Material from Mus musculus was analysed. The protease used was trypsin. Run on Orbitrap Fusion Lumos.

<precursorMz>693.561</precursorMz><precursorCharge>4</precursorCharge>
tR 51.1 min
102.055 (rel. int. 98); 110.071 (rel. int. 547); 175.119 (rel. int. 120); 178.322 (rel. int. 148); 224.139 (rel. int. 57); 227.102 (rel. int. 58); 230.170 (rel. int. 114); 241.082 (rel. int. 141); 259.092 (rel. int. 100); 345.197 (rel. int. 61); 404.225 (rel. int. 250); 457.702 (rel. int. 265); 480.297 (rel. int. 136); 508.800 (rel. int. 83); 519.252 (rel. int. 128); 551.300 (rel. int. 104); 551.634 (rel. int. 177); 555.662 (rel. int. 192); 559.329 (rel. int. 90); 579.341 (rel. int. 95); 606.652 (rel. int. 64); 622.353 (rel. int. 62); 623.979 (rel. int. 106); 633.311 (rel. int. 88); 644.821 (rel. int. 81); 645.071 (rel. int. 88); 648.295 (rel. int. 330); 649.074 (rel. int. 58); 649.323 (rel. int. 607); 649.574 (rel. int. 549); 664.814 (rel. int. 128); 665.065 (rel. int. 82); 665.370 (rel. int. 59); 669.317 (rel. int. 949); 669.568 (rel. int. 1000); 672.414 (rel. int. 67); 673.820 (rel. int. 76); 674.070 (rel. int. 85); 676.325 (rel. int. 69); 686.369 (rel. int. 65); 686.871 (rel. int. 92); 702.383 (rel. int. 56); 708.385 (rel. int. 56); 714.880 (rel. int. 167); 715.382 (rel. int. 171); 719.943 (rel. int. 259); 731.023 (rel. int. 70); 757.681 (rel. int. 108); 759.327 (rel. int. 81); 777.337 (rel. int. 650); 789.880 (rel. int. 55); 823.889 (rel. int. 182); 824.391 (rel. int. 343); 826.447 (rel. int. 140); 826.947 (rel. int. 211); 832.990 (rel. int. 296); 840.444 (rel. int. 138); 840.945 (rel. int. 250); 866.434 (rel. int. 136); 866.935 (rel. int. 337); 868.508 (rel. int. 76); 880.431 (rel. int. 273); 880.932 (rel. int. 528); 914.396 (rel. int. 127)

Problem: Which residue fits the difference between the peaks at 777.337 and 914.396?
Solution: The match is histidine (H): gap 137.059, residue mass 137.059.

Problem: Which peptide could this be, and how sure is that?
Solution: [TMT6plex]-DLTLSTRPEEGC[Methylthio]S[Phospho]LHEEDTQR - very strong, 99%

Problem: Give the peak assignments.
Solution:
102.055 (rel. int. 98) [Imm-E]; 110.071 (rel. int. 547) [Imm-H]; 175.119 (rel. int. 120) [y1]; 178.322 (rel. int. 148) [?]; 224.139 (rel. int. 57) [?]; 227.102 (rel. int. 58) [?]; 230.170 (rel. int. 114) [whole tag]; 241.082 (rel. int. 141) [?]; 259.092 (rel. int. 100) [?]; 345.197 (rel. int. 61) [b1]; 404.225 (rel. int. 250) [y3]; 457.702 (rel. int. 265) [y7^2]; 480.297 (rel. int. 136) [?]; 508.800 (rel. int. 83) [b7^2]; 519.252 (rel. int. 128) [y4]; 551.300 (rel. int. 104) [?]; 551.634 (rel. int. 177) [?]; 555.662 (rel. int. 192) [?]; 559.329 (rel. int. 90) [b3]; 579.341 (rel. int. 95) [?]; 606.652 (rel. int. 64) [?]; 622.353 (rel. int. 62) [?]; 623.979 (rel. int. 106) [?]; 633.311 (rel. int. 88) [?]; 644.821 (rel. int. 81) [?]; 645.071 (rel. int. 88) [?]; 648.295 (rel. int. 330) [y5]; 649.074 (rel. int. 58) [?]; 649.323 (rel. int. 607) [?]; 649.574 (rel. int. 549) [?]; 664.814 (rel. int. 128) [?]; 665.065 (rel. int. 82) [?]; 665.370 (rel. int. 59) [?]; 669.317 (rel. int. 949) [?]; 669.568 (rel. int. 1000) [?]; 672.414 (rel. int. 67) [b4]; 673.820 (rel. int. 76) [?]; 674.070 (rel. int. 85) [?]; 676.325 (rel. int. 69) [?]; 686.369 (rel. int. 65) [b10^2]; 686.871 (rel. int. 92) [b10^2 iso1]; 702.383 (rel. int. 56) [?]; 708.385 (rel. int. 56) [?]; 714.880 (rel. int. 167) [b11^2]; 715.382 (rel. int. 171) [b11^2 iso1]; 719.943 (rel. int. 259) [?]; 731.023 (rel. int. 70) [?]; 757.681 (rel. int. 108) [?]; 759.327 (rel. int. 81) [y6-H2O]; 777.337 (rel. int. 650) [y6]; 789.880 (rel. int. 55) [?]; 823.889 (rel. int. 182) [b13-H3PO4^2]; 824.391 (rel. int. 343) [b13-H3PO4^2 iso1]; 826.447 (rel. int. 140) [?]; 826.947 (rel. int. 211) [?]; 832.990 (rel. int. 296) [?]; 840.444 (rel. int. 138) [?]; 840.945 (rel. int. 250) [?]; 866.434 (rel. int. 136) [?]; 866.935 (rel. int. 337) [?]; 868.508 (rel. int. 76) [?]; 880.431 (rel. int. 273) [b14-H3PO4^2]; 880.932 (rel. int. 528) [b14-H3PO4^2 iso1]; 914.396 (rel. int. 127) [y7]

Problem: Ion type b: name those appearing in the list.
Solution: b1, b3, b4, b7, b10 and b11.